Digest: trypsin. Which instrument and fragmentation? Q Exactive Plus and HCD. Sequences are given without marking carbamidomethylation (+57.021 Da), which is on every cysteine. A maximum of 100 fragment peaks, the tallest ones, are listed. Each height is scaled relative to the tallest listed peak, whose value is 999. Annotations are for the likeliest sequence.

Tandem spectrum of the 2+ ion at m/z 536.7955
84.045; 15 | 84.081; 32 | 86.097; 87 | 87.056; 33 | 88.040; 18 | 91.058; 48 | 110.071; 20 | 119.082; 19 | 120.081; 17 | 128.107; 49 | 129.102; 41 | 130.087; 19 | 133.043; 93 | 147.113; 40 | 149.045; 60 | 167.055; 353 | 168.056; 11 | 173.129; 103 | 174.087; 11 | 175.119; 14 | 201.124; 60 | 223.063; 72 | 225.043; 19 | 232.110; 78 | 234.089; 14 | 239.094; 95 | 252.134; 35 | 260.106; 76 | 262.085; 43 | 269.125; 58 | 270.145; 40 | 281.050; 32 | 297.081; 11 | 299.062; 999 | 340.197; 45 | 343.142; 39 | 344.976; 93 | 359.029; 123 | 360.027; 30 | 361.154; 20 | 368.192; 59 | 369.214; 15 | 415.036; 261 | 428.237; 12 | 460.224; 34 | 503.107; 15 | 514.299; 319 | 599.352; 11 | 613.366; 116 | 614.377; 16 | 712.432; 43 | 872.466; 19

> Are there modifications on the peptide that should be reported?
None.

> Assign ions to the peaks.
* 147.113 = y1 +K
* 514.299 = y5
* 613.366 = y6 +V
* 712.432 = y7 +V
* 872.466 = y8 +C
* 201.124 = b2 +VT
* 361.154 = b3 +C
* 460.224 = b4 +V
* 129.102 = y1-H2O
* 130.087 = y1-NH3
* 343.142 = b3-H2O
* 173.129 = a2
* 269.125 = internal PGN
* 368.192 = internal VPGN
* 84.081 = imm(K-NH3)
* 87.056 = imm(N)
* 133.043 = imm(C(cam))

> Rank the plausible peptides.
VTCVVPGNVK (prob. 0.99)

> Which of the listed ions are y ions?
y1, y5, y6, y7 and y8.

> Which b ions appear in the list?
b2, b3 and b4.